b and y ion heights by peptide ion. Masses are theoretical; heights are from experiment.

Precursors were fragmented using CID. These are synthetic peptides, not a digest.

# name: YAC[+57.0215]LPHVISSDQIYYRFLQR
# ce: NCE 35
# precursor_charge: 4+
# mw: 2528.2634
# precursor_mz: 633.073
M/Z|rel. int.|annotation
235.108|41.1|b2
240.482|0.2|y5+++
282.169|0.2|y4++
294.836|0.1|y6+++
303.178|0.5|y2
349.191|1.0|y7+++
360.219|1.1|y5++
371.671|14.8|b6++
386.885|0.4|y8+++
395.138|16.7|b3
416.262|0.5|y3
421.205|17.8|b7++
429.572|1.8|y9+++
441.751|1.5|y6++
467.914|0.5|y10+++
477.747|2.5|b8++
508.222|10.1|b4
521.263|2.6|b9++
523.283|3.0|y7++
525.935|1.5|y12+++
563.330|2.0|y4
563.630|2.0|y13+++
579.825|6.1|y8++
596.653|1.4|y14+++
605.275|6.7|b5
622.292|11.5|b11++
642.339|38.4|y15+++
643.854|19.1|y9++
674.690|100.0|y16+++
686.322|2.4|b12++
701.367|8.2|y10++
712.385|26.9|y17+++
719.431|0.4|y5
742.334|10.7|b6
744.883|12.3|y11++
765.728|2.2|y18+++
785.725|1.1|b19+++
788.399|63.1|y12++
824.395|1.7|b14++
841.403|3.5|b7
844.941|95.4|y13++
882.494|0.4|y6
894.476|41.9|y14++
954.487|0.9|b8
963.005|6.5|y15++
983.978|0.3|b16++
1011.531|57.4|y16++
1041.519|0.2|b9
1045.558|0.1|y7
1057.512|0.2|b17++
1068.073|1.2|y17++
1128.551|0.3|b10
1178.083|0.1|b19++
1243.578|0.2|b11
1286.700|0.1|y9
1371.636|0.1|b12
1401.727|0.1|y10
1688.875|0.1|y13

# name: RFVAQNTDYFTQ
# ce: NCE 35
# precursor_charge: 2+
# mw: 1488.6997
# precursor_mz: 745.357
M/Z|rel. int.|annotation
248.124|26.5|y2
304.177|2.3|b2
358.696|0.3|b6++
395.193|19.1|y3
403.245|13.6|b3
409.219|0.2|b7++
466.733|0.4|b8++
474.282|12.0|b4
548.265|4.0|b9++
558.256|12.2|y4
602.341|23.9|b5
672.323|35.5|b11++
673.283|27.9|y5
716.384|12.0|b6
774.330|6.5|y6
817.432|19.0|b7
888.373|13.0|y7
932.458|49.0|b8
1016.432|8.0|y8
1087.469|13.9|y9
1095.522|85.3|b9
1186.537|2.4|y10
1242.590|100.0|b10
1333.606|0.1|y11
1343.638|61.2|b11

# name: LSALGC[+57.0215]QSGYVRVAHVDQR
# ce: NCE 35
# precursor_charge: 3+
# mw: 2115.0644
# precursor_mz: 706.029
M/Z|rel. int.|annotation
201.123|0.3|b2
259.140|0.8|y4++
272.160|3.8|b3
303.178|27.0|y2
363.188|1.6|y6++
385.245|5.0|b4
412.722|3.3|y7++
418.204|1.1|y3
442.266|2.9|b5
490.773|3.8|y8++
517.273|3.4|y4
540.307|3.3|y9++
602.297|2.8|b6
621.839|1.8|y10++
646.824|3.4|b12++
650.349|6.0|y11++
654.332|7.5|y5
693.865|35.0|y12++
725.369|2.4|y6
730.355|1.3|b7
731.877|3.5|b14++
757.895|9.8|y13++
800.407|3.5|b15++
817.387|0.5|b8
824.437|2.0|y7
837.910|12.8|y14++
866.421|100.0|y15++
874.409|1.0|b9
907.454|65.0|b17++
922.963|23.2|y16++
958.481|22.6|y17++
971.484|2.0|b18++
980.538|1.3|y8
1001.997|6.2|y18++
1037.472|1.3|b10
1136.541|2.9|b11
1242.670|0.1|y10
1292.642|0.1|b12
1391.710|0.2|b13
1462.747|0.4|b14

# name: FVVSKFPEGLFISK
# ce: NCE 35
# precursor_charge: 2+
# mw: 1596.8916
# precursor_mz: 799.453
M/Z|rel. int.|annotation
234.145|1.3|y2
247.144|6.1|b2
346.213|4.4|b3
347.229|3.8|y3
397.226|0.8|y7++
403.234|2.5|b7++
433.245|8.4|b4
494.297|9.4|y4
496.266|1.5|b9++
519.287|0.5|y9++
552.808|1.1|b10++
561.340|11.0|b5
583.334|5.7|y10++
607.381|2.4|y5
626.850|13.8|y11++
664.403|11.1|y6
676.385|32.1|y12++
682.884|0.9|b12++
708.408|38.2|b6
725.919|4.7|y13++
726.400|2.7|b13++
793.445|0.5|y7
805.461|0.5|b7
890.498|100.0|y8
934.503|6.9|b8
991.525|0.6|b9
1037.567|98.0|y9
1104.609|6.6|b10
1165.662|14.5|y10
1251.677|6.6|b11
1252.694|25.5|y11
1351.762|8.8|y12
1364.761|10.2|b12
1450.830|0.6|y13
1451.793|3.6|b13

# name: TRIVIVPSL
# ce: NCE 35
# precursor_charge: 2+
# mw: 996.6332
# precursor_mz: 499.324
M/Z|rel. int.|annotation
219.134|1.9|y2
258.156|0.3|b2
316.187|86.1|y3
341.734|0.4|b6++
371.240|0.3|b3
390.261|3.8|b7++
415.255|14.4|y4
433.777|3.9|b8++
448.800|0.1|y8++
470.309|2.3|b4
528.339|1.1|y5
583.393|15.2|b5
627.408|0.3|y6
682.461|100.0|b6
740.492|0.4|y7
779.514|0.1|b7
866.546|1.8|b8

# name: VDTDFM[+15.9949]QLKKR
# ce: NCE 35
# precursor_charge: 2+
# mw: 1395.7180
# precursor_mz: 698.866
M/Z|rel. int.|annotation
215.103|1.1|b2
303.214|6.3|y2
316.150|1.1|b3
336.729|0.5|y5++
410.247|1.1|y6++
431.177|11.0|b4
431.309|11.0|y3
483.781|29.5|y7++
541.295|5.7|y8++
544.393|5.1|y4
578.246|3.1|b5
591.819|100.0|y9++
611.810|0.9|b10++
649.332|11.4|y10++
672.452|9.0|y5
725.281|1.4|b6
819.487|5.9|y6
853.340|0.9|b7
966.424|9.7|b8
966.555|9.7|y7
1081.582|2.2|y8
1094.519|1.3|b9
1182.630|1.2|y9
1222.614|10.3|b10
1297.657|0.1|y10

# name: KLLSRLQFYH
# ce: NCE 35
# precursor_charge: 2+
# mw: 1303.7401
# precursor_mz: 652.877
M/Z|rel. int.|annotation
242.186|2.2|b2
319.140|15.1|y2
354.179|0.4|y5++
355.270|1.8|b3
356.247|0.5|b6++
420.277|1.6|b7++
432.230|0.6|y6++
442.302|1.5|b4
466.208|16.5|y3
475.746|0.5|y7++
493.811|3.2|b8++
532.288|16.0|y8++
575.343|28.3|b9++
588.830|36.2|y9++
594.267|4.3|y4
598.404|8.5|b5
707.351|5.9|y5
711.488|9.1|b6
839.546|31.1|b7
863.452|3.2|y6
950.484|14.8|y7
986.615|29.3|b8
1063.568|23.0|y8
1149.678|100.0|b9
1176.652|7.1|y9

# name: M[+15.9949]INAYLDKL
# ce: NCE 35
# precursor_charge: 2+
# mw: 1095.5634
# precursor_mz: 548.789
M/Z|rel. int.|annotation
260.197|22.0|y2
261.127|27.2|b2
326.189|0.1|y5++
375.170|52.1|b3
375.224|52.1|y3
446.207|24.0|b4
475.271|5.5|y8++
483.242|13.8|b8++
488.308|36.3|y4
609.270|26.7|b5
651.371|34.5|y5
722.354|59.4|b6
722.408|59.4|y6
836.451|100.0|y7
837.381|69.2|b7
949.535|4.2|y8
965.476|13.1|b8

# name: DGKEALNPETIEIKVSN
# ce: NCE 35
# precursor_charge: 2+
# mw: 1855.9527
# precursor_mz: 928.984
M/Z|rel. int.|annotation
301.151|2.3|b3
319.161|2.3|y3
413.209|3.5|b8++
430.193|15.5|b4
447.256|24.3|y4
452.261|2.7|y8++
501.230|8.3|b5
528.254|3.1|b10++
560.340|15.6|y5
565.309|3.6|y10++
614.314|41.3|b6
622.330|1.5|y11++
649.317|6.6|b12++
689.383|24.8|y6
705.859|3.8|b13++
714.391|2.0|y13++
728.357|46.7|b7
769.907|10.2|b14++
802.467|12.3|y7
819.441|98.5|b15++
825.410|4.0|b8
842.959|16.1|y15++
862.957|76.7|b16++
871.470|98.5|y16++
903.515|20.2|y8
954.453|12.8|b9
1032.557|4.1|y9
1055.500|11.0|b10
1129.610|100.0|y10
1168.584|28.1|b11
1243.653|39.3|y11
1297.627|25.7|b12
1356.737|11.5|y12
1410.711|34.5|b13
1427.774|10.8|y13
1538.806|6.3|b14
1556.817|5.8|y14
1637.875|0.2|b15

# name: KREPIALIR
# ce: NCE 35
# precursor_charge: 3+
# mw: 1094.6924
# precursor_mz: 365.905
M/Z|rel. int.|annotation
143.105|0.1|b2++
144.605|0.1|y2++
175.119|4.3|y1
201.147|4.9|y3++
207.627|4.0|b3++
236.666|5.7|y4++
256.153|1.7|b4++
285.203|0.8|b2
288.203|25.2|y2
293.208|0.5|y5++
312.695|25.3|b5++
341.734|13.6|y6++
348.214|4.8|b6++
401.287|39.4|y3
404.756|4.3|b7++
406.255|0.3|y7++
414.246|7.3|b3
461.298|1.4|b8++
472.324|100.0|y4
484.306|8.4|y8++
511.299|2.0|b4
585.408|2.4|y5
624.383|2.2|b5
682.461|3.6|y6
695.420|1.1|b6
808.504|0.2|b7
811.504|0.1|y7

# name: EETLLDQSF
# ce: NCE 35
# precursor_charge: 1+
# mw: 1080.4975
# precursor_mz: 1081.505
M/Z|rel. int.|annotation
360.140|0.4|b3
381.177|4.3|y3
473.224|7.2|b4
496.204|8.6|y4
586.308|28.7|b5
609.288|21.4|y5
701.335|25.9|b6
722.372|17.9|y6
823.420|27.2|y7
829.394|61.7|b7
916.426|100.0|b8
952.462|0.2|y8

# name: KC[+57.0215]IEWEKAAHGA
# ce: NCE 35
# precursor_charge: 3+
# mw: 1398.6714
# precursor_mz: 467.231
M/Z|rel. int.|annotation
145.070|0.1|b2++
147.076|5.8|y2
178.090|0.1|y4++
266.133|0.6|b4++
277.656|6.0|y6++
284.135|7.1|y3
289.133|2.0|b2
355.172|3.0|y4
359.173|2.2|b5++
402.217|4.1|b3
423.694|5.4|b6++
426.210|22.7|y5
435.217|42.6|y8++
499.738|5.0|y9++
523.260|3.4|b8++
531.260|7.1|b4
554.305|15.0|y6
556.280|17.3|y10++
558.779|11.6|b9++
627.308|30.2|b10++
636.296|100.0|y11++
683.347|4.1|y7
717.339|6.4|b5
846.381|6.7|b6
869.426|3.6|y8
974.476|0.4|b7
998.469|3.6|y9

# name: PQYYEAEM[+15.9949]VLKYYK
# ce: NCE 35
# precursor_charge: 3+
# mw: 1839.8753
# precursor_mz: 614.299
M/Z|rel. int.|annotation
226.119|10.0|b2
237.123|0.1|y3++
301.171|0.6|y4++
310.176|1.8|y2
389.182|5.5|b3
407.247|1.0|y6++
473.239|6.3|y3
480.765|7.0|y7++
545.286|2.7|y8++
552.245|2.2|b4
580.805|10.8|y9++
601.334|5.6|y4
645.326|4.0|y10++
681.288|3.8|b5
684.829|0.7|b11++
714.419|7.0|y5
726.858|18.7|y11++
752.325|4.6|b6
766.361|5.1|b12++
808.389|100.0|y12++
813.487|4.2|y6
847.892|1.4|b13++
872.419|20.8|y13++
881.368|3.2|b7
960.522|2.2|y7
1028.403|4.2|b8
1089.565|0.9|y8
1127.471|1.5|b9
1160.602|0.5|y9
1240.555|2.3|b10
1289.645|0.5|y10
1368.650|0.4|b11